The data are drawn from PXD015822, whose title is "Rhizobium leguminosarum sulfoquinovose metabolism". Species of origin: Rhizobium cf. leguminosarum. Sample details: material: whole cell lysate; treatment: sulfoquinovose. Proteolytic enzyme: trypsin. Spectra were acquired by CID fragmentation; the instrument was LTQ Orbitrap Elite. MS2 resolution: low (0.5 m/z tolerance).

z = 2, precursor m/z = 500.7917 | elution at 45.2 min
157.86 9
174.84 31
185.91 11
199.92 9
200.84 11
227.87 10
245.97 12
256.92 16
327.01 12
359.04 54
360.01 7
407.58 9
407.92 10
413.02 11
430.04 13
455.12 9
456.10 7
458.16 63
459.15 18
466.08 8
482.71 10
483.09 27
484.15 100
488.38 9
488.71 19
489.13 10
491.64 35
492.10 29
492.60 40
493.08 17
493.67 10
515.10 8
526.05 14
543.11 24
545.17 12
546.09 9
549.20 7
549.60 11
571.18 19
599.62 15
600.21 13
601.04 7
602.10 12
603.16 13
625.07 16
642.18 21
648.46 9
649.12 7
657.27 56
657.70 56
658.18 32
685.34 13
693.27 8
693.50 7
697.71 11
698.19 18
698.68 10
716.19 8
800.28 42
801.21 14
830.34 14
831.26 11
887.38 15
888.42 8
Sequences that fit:
* LSDNLVLAR	99%
Formula: C43H77N13O14
Theoretical neutral mass: 999.5713 Da
Precursor error: -2.4 ppm
Bonds covered: 8 of 8
Measured neutral mass: 999.569 Da
Residues the ladder does not order: none
Fragment ions: y1 at 174.84, y2 at 245.97, y3 at 359.04, y4 at 458.16, y5 at 571.18, y6 at 685.34, y7 at 800.28, y8 at 887.38, b2 at 200.84, b4 at 430.04, b5 at 543.11, b6 at 642.18, b4-NH3 at 413.02, b5-NH3 at 526.05, a5 at 515.10, precursor-H2O²⁺ at 491.64, precursor-NH3²⁺ at 492.60, y3 iso1 at 360.01, y4 iso1 at 459.15, y7 iso1 at 801.21, y8 iso1 at 888.42